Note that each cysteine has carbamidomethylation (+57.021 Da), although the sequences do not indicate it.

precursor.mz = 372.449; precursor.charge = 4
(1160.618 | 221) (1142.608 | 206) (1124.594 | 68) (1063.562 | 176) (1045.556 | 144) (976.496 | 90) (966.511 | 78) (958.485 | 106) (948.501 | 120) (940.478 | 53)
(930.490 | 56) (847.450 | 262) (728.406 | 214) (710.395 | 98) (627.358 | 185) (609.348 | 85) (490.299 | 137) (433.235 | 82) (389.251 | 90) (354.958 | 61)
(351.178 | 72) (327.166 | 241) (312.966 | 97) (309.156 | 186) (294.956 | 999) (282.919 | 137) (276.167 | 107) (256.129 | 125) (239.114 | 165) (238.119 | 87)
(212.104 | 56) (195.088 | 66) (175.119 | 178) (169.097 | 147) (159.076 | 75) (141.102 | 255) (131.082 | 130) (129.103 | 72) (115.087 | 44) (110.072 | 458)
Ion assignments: imm. H at 110.072; internal AS-CO at 131.082; a2 at 141.102; internal AS at 159.076; b2 at 169.097; y1 at 175.119; b3-H2O at 238.119; internal TH at 239.114; b3 at 256.129; y2 at 276.167; b4-H2O at 309.156; b4 at 327.166; y3 at 389.251; y7(2+) at 433.235; y4 at 490.299; y5-H2O at 609.348; y5 at 627.358; y6-H2O at 710.395; y6 at 728.406; y7-H2O at 847.450; y8-H2O at 948.501; y8 at 966.511; y9-H2O at 1045.556; y9 at 1063.562; y10-H2O at 1142.608; y10 at 1160.618
Peptide call: PASAPPTHTHTLTR 0.99
Calculated monoisotopic mass: 1485.7688 Da; Bond coverage: 12 of 13; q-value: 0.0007; Neutral mass: 1485.767 Da; Stretches of unproven order: P1-A2

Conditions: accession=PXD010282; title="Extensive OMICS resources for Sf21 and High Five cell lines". Species listed for the study: Spodoptera frugiperda and Trichoplusia ni. Experimental condition: strain: Sf21; material: cells; extract: tryptic peptides, high pH reversed-phase prefractionated; method: MaxQuant Andromeda peak list, HCD FTMS. The peptides result from digestion with trypsin. The peak lists were processed by MaxQuant, which moves fragments of known charge to their 1+ m/z.